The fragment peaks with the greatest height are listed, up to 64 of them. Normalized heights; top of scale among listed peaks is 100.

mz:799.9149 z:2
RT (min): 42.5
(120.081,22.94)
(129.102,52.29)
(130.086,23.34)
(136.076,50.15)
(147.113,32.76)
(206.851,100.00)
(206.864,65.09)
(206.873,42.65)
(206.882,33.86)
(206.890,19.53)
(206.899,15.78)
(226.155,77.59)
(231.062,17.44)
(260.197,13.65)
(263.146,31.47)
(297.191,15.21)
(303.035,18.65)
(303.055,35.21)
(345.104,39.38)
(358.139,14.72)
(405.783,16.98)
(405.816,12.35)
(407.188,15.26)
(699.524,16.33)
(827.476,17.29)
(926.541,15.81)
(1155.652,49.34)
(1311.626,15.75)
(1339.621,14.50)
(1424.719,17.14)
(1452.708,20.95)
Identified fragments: Imm-F = 120.081, y1-H2O = 129.102, y1-NH3 = 130.086, Imm-Y = 136.076, y1 = 147.113, b2 = 231.062, y2 = 260.197, b3 = 345.104, y6 = 827.476, y7 = 926.541, y9 = 1155.652, a11 = 1311.626, b11 = 1339.621, a12 = 1424.719, b12 = 1452.708
Candidate: DDNVTQVRTFYLK (confidence 99%)
Elemental formula: C71H111N19O23 | Explained intensity: 43% | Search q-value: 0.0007 | Observed mass: 1597.815 Da | Termini: one end was not made by the enzyme

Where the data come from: Organism: Homo sapiens. Recorded for this sample: material: organoid conditioned medium; treatment: forskolin; dose: 10 µM; time: 24 h secretion after 5 days differentiation; extract: 10 kDa filtrate, endogenous peptides. Digestion was done with trypsin. Instrument: Q Exactive HF (fragmentation by HCD).